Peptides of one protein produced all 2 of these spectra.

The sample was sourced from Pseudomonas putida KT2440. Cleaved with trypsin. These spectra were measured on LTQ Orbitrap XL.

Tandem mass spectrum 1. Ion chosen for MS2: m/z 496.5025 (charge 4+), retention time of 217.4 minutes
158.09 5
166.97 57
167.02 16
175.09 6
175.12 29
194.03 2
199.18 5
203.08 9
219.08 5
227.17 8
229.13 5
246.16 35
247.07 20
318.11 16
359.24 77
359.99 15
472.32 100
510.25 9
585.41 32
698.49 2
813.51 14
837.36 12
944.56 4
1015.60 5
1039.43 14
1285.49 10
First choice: KFGC(+57.02)QTDMAMDLLILAR
Reliability: 0.99
Peak assignments: 175.12 = y1, 246.16 = y2, 359.24 = y3, 472.32 = y4, 585.41 = y5, 698.49 = y6, 813.51 = y7, 944.56 = y8, 1015.60 = y9, 837.36 = b7, 1039.43 = b9, 1285.49 = b11, 158.09 = y1-17, 229.13 = y2-17, 175.09 = internal-MA-28, 199.18 = internal-LL-28, 203.08 = internal-MA, 219.08 = internal-DM-28, 227.17 = internal-LL, 247.07 = internal-DM, 318.11 = internal-DMA

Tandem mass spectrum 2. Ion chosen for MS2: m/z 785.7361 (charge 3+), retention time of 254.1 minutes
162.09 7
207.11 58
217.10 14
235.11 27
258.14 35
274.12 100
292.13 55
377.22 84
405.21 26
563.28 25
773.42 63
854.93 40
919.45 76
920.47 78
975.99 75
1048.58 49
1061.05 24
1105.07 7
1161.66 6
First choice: FSGLIETMDEAIKFPIWTEK
Reliability: 0.99
Peak assignments: 563.28 = y4, 773.42 = y6, 1048.58 = y8, 1161.66 = y9, 854.93 = y14(2+), 919.45 = y15(2+), 975.99 = y16(2+), 1061.05 = y18(2+), 235.11 = b2, 292.13 = b3, 405.21 = b4, 258.14 = y2-18, 217.10 = b2-18, 274.12 = b3-18, 207.11 = a2, 377.22 = a4

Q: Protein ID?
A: ornithine decarboxylase (speC, Q88PI6).

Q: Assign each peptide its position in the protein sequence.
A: KFGCQTDMAMDLLILAR (158-174), FSGLIETMDEAIKFPIWTEK (302-321).

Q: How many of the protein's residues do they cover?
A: Coverage = 37/387 residues = 10%.